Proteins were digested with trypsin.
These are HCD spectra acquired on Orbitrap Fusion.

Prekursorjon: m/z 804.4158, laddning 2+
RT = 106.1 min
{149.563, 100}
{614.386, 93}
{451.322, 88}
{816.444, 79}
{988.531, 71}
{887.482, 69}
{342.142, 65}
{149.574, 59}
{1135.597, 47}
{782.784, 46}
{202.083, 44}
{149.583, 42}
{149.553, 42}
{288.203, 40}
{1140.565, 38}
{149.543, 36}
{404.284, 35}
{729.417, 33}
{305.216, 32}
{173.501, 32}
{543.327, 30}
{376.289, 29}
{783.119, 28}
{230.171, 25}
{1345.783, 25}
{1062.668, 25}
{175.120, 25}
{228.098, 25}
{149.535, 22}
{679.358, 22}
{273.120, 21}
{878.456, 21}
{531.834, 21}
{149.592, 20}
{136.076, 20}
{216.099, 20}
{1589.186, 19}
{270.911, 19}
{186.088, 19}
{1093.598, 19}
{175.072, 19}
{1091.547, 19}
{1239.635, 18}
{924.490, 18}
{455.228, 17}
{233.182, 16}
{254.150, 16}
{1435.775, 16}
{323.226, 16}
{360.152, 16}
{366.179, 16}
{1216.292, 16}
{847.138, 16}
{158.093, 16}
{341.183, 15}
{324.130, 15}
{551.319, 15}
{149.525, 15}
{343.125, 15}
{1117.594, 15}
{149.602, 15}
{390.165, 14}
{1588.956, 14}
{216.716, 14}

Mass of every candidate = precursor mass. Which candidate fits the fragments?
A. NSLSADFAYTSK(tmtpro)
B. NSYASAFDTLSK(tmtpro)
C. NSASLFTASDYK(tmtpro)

Answer: C, NSASLFTASDYK(tmtpro). Ion matches (b and y): 3 for A, 2 for B and 10 for C.

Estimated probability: 0.99
Peak identities: y1 451.322, y2 614.386, y3 729.417, y4 816.444, y5 887.482, y6 988.531, y7 1135.597, b2 202.083, b3 273.120, b4 360.152, y7-H2O 1117.594, b4-H2O 342.142, b4-NH3 343.125, b5-H2O 455.228, immonium Y 136.076, whole tag 305.216